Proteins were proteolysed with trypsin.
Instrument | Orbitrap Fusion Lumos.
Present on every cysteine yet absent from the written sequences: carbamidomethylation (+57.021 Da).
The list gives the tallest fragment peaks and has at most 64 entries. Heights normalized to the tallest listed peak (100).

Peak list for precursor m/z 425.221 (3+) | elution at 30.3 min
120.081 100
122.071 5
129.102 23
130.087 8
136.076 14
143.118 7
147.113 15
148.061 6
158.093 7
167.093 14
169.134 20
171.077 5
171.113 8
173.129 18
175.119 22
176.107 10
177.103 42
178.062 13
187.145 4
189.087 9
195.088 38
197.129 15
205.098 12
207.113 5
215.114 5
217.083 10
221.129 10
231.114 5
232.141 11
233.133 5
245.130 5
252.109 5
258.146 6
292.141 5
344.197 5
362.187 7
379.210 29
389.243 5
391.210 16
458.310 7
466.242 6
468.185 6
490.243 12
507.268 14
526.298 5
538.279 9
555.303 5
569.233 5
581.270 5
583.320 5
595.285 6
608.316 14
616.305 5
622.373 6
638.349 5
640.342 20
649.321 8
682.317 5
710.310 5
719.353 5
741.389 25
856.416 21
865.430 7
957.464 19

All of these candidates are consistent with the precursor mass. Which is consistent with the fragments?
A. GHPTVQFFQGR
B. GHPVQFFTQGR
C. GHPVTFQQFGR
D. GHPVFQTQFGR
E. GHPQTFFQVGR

(D)
Matched fragment ions of the b and y series: 5 for A, 6 for B, 7 for C, 9 for D and 4 for E.

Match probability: 0.99
Peaks accounted for: 120.08 [Imm-F], 158.09 [y1-NH3], 167.09 [a2], 169.13 [PV-CO internal], 175.12 [y1], 177.10 [FG-CO internal], 195.09 [b2], 197.13 [PV internal], 205.10 [FG internal], 215.11 [y2-NH3], 232.14 [y2], 292.14 [b3], 344.20 [PVF internal], 362.19 [y3-NH3], 379.21 [y3], 391.21 [b4], 490.24 [y4-NH3], 507.27 [y4], 538.28 [b5], 608.32 [y5], 719.35 [y6-NH3], 865.43 [y7-H2O]